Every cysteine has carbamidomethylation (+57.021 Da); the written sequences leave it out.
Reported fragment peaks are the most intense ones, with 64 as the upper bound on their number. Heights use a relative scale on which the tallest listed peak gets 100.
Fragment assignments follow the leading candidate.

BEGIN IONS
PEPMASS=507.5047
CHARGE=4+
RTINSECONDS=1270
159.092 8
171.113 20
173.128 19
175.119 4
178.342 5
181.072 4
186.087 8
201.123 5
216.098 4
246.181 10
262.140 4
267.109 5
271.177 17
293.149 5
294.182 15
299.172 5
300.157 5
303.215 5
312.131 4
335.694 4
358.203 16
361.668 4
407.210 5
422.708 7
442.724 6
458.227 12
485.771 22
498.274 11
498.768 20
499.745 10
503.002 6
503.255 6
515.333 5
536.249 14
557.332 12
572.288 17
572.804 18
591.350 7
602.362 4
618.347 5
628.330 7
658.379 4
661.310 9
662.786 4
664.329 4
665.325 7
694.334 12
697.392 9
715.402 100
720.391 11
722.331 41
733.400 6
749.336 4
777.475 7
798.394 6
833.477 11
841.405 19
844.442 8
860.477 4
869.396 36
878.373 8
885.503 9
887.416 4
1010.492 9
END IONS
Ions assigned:
m/z 293.149: b5^2+
m/z 442.724: b8^2+
m/z 503.002: prec-H2O^4+
m/z 503.255: prec-NH3^4+
m/z 572.288: y10^2+
m/z 661.310: b12-NH3^2+
m/z 665.325: y12^2+
Possible peptides:
1. FRGHSLADPDELRDAAEK, about even

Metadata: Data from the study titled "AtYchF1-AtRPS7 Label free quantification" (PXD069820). Sample species: Arabidopsis thaliana. Conditions of this sample: material: whole seedlings; time: 11 days old. Protease used: trypsin. For these measurements the instrument was Orbitrap Fusion Lumos and fragmentation was done by HCD.